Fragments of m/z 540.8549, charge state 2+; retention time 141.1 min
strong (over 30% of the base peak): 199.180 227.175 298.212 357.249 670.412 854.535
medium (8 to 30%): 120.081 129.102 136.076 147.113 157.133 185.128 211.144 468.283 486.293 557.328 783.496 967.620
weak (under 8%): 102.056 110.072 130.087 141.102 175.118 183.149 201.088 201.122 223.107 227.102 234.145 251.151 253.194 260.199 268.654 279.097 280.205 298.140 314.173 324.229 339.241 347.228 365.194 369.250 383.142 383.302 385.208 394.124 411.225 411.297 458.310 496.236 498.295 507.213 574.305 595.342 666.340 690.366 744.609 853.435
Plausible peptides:
  LLAILAEPLK	0.99
PTMs: none | Chemical formula: C52H93N11O13 | Mass error: -0.2 ppm | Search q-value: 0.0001 | Residues whose order the peaks leave open: none
Fragment ions: a2 = 199.180 | y3 = 357.249 | y8 = 854.535 | b2 = 227.175 | y6 = 670.412 | b3 = 298.212 | y5 = 557.328 | y7 = 783.496 | internal-LA-CO = 157.133 | y1 = 147.113 | internal-LA = 185.128 | y4-H2O = 468.283 | y1-H2O = 129.102 | y4 = 486.293 | y9 = 967.620 | internal-PL = 211.144 | internal-PL-CO = 183.149 | internal-AILA = 369.250 | y1-NH3 = 130.087 | y3-H2O = 339.241 | internal-LAE = 314.173 | y2 = 260.199 | a4 = 383.302 | internal-LAEP = 411.225 | b4 = 411.297 | internal-AEP = 298.140 | internal-AE = 201.088 | internal-EP = 227.102 | b3-H2O = 280.205 | imm E = 102.056

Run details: Proteolytic enzyme: trypsin. The mass spectrometer used for acquisition was Q Exactive.